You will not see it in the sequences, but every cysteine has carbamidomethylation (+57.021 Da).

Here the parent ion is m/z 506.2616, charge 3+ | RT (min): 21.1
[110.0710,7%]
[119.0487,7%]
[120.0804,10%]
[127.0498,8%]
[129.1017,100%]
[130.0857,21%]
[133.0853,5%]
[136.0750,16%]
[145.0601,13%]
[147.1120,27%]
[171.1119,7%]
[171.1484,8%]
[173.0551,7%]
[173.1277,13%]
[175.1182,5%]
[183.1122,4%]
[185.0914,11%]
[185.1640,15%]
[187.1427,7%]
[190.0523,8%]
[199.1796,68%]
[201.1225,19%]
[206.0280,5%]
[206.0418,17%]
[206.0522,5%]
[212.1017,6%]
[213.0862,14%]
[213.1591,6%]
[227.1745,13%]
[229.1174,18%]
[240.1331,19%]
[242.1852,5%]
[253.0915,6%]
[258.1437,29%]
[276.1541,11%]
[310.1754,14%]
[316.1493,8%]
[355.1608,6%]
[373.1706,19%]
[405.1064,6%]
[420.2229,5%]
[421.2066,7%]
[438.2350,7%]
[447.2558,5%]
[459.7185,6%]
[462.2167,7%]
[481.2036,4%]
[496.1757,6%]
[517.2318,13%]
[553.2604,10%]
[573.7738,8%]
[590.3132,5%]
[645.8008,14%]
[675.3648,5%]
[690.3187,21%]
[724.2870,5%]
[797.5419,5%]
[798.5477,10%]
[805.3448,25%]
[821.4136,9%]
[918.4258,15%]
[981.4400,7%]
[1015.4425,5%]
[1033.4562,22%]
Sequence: LLGSLDIDHN[Deamidated]QYK
Est. probability: 0.90
Modifications: deamidation on N10; Chemical formula: C67H105N17O23; Calculated monoisotopic mass: 1515.7569 Da; Share of listed intensity explained: 62%; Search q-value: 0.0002; Residues the ladder does not order: G3-S4
Explained peaks:
[110.0710,7%] <immonium H>
[119.0487,7%] <unknown>
[120.0804,10%] <unknown>
[127.0498,8%] <unknown>
[129.1017,100%] <y1-18>
[130.0857,21%] <y1-17>
[133.0853,5%] <unknown>
[136.0750,16%] <immonium Y>
[145.0601,13%] <unknown>
[147.1120,27%] <y1>
[171.1119,7%] <unknown>
[171.1484,8%] <unknown>
[173.0551,7%] <unknown>
[173.1277,13%] <unknown>
[175.1182,5%] <unknown>
[183.1122,4%] <unknown>
[185.0914,11%] <unknown>
[185.1640,15%] <unknown>
[187.1427,7%] <unknown>
[190.0523,8%] <unknown>
[199.1796,68%] <a2>
[201.1225,19%] <unknown>
[206.0280,5%] <unknown>
[206.0418,17%] <unknown>
[206.0522,5%] <unknown>
[212.1017,6%] <unknown>
[213.0862,14%] <unknown>
[213.1591,6%] <unknown>
[227.1745,13%] <b2>
[229.1174,18%] <unknown>
[240.1331,19%] <LGS-18 internal>
[242.1852,5%] <unknown>
[253.0915,6%] <unknown>
[258.1437,29%] <LGS internal>
[276.1541,11%] <unknown>
[310.1754,14%] <y2>
[316.1493,8%] <SLD internal>
[355.1608,6%] <unknown>
[373.1706,19%] <GSLD internal>
[405.1064,6%] <unknown>
[420.2229,5%] <y3-18>
[421.2066,7%] <y3-17>
[438.2350,7%] <y3>
[447.2558,5%] <unknown>
[459.7185,6%] <y7^2>
[462.2167,7%] <unknown>
[481.2036,4%] <DIDH internal>
[496.1757,6%] <DHN[Deamidated]Q internal>
[517.2318,13%] <y8^2>
[553.2604,10%] <y4>
[573.7738,8%] <y9^2>
[590.3132,5%] <unknown>
[645.8008,14%] <y11^2>
[675.3648,5%] <unknown>
[690.3187,21%] <y5>
[724.2870,5%] <unknown>
[797.5419,5%] <unknown>
[798.5477,10%] <unknown>
[805.3448,25%] <y6>
[821.4136,9%] <unknown>
[918.4258,15%] <y7>
[981.4400,7%] <unknown>
[1015.4425,5%] <y8-18>
[1033.4562,22%] <y8>

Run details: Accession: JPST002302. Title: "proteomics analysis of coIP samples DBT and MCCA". Sampled organism(s): Mus musculus. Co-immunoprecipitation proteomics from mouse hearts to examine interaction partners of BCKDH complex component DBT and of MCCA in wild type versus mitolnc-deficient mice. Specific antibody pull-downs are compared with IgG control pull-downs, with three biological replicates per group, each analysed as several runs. Sample conditions: genotype: wild type; treatment: anti-DBT antibody pull-down. Digestion: trypsin. The instrument was Q Exactive, and the fragmentation method was HCD.